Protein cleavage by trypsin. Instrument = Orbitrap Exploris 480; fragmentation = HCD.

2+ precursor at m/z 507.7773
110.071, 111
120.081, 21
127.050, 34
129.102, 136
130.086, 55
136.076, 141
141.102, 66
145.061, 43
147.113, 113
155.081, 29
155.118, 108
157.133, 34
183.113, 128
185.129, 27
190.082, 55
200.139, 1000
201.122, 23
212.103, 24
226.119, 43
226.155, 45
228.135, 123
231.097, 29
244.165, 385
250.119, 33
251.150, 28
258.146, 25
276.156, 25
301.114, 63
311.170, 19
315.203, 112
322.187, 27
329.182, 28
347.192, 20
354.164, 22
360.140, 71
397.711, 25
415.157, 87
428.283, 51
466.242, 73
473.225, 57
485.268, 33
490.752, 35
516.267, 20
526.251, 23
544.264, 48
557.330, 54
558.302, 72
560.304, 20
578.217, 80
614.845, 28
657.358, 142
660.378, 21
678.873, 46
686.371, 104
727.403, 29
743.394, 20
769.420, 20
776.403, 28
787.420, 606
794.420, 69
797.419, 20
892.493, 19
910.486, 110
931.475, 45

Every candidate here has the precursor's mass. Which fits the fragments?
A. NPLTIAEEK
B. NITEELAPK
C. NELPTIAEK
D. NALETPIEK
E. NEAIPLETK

Answer: B
Matched b and y fragment ions: 3 for A, 9 for B, 3 for C, 2 for D and 1 for E.

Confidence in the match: 99%
Annotation: 147.113: y1 | 244.165: y2 | 315.203: y3 | 428.283: y4 | 557.330: y5 | 686.371: y6 | 787.420: y7 | 228.135: b2 | 329.182: b3 | 129.102: y1-H2O | 130.086: y1-NH3 | 226.155: y2-H2O | 311.170: b3-H2O | 200.139: a2 | 157.133: internal-LA-CO | 185.129: internal-LA | 231.097: internal-TE | 360.140: internal-TEE | 473.225: internal-ITEE